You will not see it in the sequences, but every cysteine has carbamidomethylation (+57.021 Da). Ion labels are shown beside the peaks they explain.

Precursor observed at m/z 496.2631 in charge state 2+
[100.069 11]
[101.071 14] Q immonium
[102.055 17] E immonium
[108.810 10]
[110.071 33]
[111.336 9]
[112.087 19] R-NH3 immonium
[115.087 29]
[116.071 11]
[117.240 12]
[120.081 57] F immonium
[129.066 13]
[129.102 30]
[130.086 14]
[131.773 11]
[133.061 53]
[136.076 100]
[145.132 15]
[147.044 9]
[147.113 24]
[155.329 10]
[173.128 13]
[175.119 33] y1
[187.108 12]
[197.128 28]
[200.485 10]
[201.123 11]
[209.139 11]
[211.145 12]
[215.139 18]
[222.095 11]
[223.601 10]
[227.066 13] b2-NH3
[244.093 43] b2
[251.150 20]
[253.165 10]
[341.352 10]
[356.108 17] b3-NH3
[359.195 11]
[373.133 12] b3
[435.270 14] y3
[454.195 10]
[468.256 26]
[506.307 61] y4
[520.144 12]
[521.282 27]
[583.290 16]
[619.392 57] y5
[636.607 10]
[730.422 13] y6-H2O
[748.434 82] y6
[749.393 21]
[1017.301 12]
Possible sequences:
- DQEIAFLR, 99%
Modifications: none
Molecular formula: C44H70N12O14
Calculated monoisotopic mass: 990.5134 Da
Error: -1.8 ppm
Share of listed intensity explained: 39%
Bond coverage: 5 of 7
Protein match: E3 ubiquitin-protein ligase TRAF7 (TRAF7, Q6Q0C0)
Position in protein: 309-316
Species: Homo sapiens
Precursor neutral mass: 990.512 Da
Stretches of unproven order: D1-Q2, F6-L7

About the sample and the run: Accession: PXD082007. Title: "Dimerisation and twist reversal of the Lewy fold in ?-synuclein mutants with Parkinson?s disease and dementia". Sampled organism(s): Homo sapiens. Recorded for this sample: material: brain; extract: sarkosyl-insoluble fraction; clinical group: Parkinson's disease; method: label-free LC-MS/MS, Q Exactive Plus. The peptides result from digestion with trypsin. Fragment ions were generated by HCD.